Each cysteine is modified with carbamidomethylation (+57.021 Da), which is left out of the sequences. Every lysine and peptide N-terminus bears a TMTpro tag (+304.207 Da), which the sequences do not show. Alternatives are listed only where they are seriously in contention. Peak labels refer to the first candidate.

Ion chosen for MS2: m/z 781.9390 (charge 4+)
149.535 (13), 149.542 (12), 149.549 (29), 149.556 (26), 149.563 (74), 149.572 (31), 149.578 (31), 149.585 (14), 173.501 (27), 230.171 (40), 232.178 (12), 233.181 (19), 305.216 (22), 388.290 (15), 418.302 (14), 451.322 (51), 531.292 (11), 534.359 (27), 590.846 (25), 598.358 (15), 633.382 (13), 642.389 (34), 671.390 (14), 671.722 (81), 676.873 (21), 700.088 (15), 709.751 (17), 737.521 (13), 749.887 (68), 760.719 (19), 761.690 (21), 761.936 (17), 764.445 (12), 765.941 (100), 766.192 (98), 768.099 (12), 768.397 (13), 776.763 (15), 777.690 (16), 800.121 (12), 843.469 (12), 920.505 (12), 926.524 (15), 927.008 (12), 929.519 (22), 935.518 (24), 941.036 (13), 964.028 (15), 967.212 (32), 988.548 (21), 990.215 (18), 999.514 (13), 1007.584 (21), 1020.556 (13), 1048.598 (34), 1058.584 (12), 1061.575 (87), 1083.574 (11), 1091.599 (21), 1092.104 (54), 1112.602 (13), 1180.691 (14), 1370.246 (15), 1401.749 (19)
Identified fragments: y1 (451.322), y2 (598.358), y6 (999.514), y7 (1112.602), b1 (737.521), b6 (1180.691), b6^2 (590.846), b8^2 (676.873), b10^3 (633.382), b11^3 (671.722), b15^3 (800.121), y2-CH4SO (534.359), y7-CH4SO (1048.598), y11-H2O^2 (935.518), y12-H2O^2 (964.028), precursor-CH4SO^4 (765.941), precursor-NH3^4 (777.690), tag ion (305.216), precursor-CH4SO^4+i (766.192)
Leading candidate: KGAAEDGDKLDIGNTEM[+15.9949]K
Probability correct: 99%
Not ruled out: -
Mods: oxidation on M17; Calculated monoisotopic mass: 3123.7228 Da; Explained intensity: 37%; Backbone bonds with an ion: 9 of 17; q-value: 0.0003; Protein match: B-cell receptor-associated protein 31 (Bcap31, Q61335); Protein's organism: Mus musculus; Stretches of unproven order: G2-D6, G7-D8, K9-L10, G13-T15

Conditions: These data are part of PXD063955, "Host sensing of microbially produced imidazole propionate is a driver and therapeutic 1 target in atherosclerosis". Sample organism: Mus musculus. Digest: trypsin. Setup: Orbitrap Fusion, HCD.